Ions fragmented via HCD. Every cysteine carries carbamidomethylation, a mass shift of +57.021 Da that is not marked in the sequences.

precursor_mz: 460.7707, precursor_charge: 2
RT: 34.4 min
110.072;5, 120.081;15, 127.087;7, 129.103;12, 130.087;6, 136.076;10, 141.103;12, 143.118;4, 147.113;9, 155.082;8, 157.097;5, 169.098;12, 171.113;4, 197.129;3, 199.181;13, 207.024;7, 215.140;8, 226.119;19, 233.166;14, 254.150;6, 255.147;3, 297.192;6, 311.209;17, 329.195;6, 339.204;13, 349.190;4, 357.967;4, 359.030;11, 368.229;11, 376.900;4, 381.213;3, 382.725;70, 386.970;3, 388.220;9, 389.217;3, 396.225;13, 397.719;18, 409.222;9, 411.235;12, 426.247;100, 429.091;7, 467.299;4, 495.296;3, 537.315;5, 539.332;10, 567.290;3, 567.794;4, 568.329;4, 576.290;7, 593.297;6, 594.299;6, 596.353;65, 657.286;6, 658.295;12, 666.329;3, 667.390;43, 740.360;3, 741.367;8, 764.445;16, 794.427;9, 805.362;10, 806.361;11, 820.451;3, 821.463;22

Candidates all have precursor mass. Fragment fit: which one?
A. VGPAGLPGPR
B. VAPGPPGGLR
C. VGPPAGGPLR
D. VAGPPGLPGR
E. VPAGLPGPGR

A fits best.

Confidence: firm
Interpreted peaks:
426.247 y4
382.725 y8++
596.353 y6
667.390 y7
821.463 y9
226.119 internal-GPA
764.445 y8
339.204 internal-PAGL
169.098 internal-PA
129.103 a2
141.103 internal-PA-CO
411.235 y9++
539.332 y5
409.222 y4-NH3
155.082 internal-GP
127.087 internal-GP-CO
254.150 b3
329.195 y3
157.097 b2
171.113 internal-GL
143.118 internal-GL-CO
467.299 a6
255.147 y2-NH3
495.296 b6